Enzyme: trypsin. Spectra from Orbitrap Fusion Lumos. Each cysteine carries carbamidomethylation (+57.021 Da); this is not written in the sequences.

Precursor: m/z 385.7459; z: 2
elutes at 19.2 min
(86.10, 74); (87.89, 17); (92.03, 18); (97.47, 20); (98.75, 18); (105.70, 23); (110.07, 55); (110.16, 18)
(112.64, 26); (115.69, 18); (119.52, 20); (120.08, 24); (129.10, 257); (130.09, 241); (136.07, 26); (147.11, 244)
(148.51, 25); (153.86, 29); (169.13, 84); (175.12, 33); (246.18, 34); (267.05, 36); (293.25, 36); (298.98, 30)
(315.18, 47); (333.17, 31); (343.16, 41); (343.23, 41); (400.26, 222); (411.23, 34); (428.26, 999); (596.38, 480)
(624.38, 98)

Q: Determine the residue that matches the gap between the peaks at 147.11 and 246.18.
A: Taking the difference yields 99.07, in agreement with valine (V), residue mass 99.07.

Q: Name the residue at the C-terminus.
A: It is lysine (K).

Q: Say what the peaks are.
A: 147.11 (y1+ +K) | 246.18 (y2+ +V) | 343.23 (y3+ +P) | 315.18 (b3+ +RGT) | 428.26 (b4+ +I) | 624.38 (b6+ +PV) | 129.10 (y1-H2O+) | 130.09 (y1-NH3+) | 411.23 (b4-NH3+) | 400.26 (a4+) | 596.38 (a6+) | 86.10 (imm L/I)

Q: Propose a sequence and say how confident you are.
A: RGTIPVK
Chance of being right: 0.95

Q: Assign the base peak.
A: Identity of m/z 428.26: b4+ - the first 4 residues (RGTI), charge 1+.